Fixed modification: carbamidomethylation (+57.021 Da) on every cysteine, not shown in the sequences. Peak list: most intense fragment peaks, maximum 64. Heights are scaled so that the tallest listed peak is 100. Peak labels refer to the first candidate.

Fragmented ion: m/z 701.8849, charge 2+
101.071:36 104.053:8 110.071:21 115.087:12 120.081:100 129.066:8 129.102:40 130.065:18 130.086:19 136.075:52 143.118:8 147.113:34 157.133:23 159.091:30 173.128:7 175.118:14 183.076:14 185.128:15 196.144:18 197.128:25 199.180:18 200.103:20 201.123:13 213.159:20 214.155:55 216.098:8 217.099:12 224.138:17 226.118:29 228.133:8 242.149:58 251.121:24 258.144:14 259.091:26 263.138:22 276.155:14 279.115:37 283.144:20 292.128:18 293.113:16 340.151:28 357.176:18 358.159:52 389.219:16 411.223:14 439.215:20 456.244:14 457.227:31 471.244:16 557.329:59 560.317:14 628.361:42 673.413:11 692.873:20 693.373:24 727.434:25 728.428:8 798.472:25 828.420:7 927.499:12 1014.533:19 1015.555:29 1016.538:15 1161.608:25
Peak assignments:
147.113 → y1
276.155 → y2
557.329 → y5
628.361 → y6
727.434 → y7
798.472 → y8
927.499 → y9
1161.608 → y11
242.149 → b2
389.219 → b3
1014.533 → b10
129.102 → y1-H2O
130.086 → y1-NH3
258.144 → y2-H2O
224.138 → b2-H2O
828.420 → b8-H2O
101.071 → a1
214.155 → a2
692.873 → parent-H2O^2
693.373 → parent-NH3^2
157.133 → int AI-CO
185.128 → int AI
411.223 → int PAIE
120.081 → imm. F
Match: QLFSEAVAPAIEK
How sure: 0.99
PTMs: none; Monoisotopic mass: 1401.7504 Da; Precursor error: +3.5 ppm; Share of listed intensity explained: 48%; Bonds covered: 10 of 12; Protein's organism: Homo sapiens; Measured neutral mass: 1401.755 Da

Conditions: Organism: Homo sapiens. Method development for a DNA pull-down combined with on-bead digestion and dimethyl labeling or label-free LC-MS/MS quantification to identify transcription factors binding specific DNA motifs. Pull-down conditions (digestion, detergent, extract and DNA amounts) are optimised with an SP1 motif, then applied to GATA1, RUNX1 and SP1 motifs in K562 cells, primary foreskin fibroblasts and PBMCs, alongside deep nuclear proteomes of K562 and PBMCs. Experimental condition: strain: K562; treatment: none (nuclear proteome); extract: nuclear extract, FASP digest; method: label-free, SAX fractionation; fraction: SAX pH 8. Dissociation method: HCD.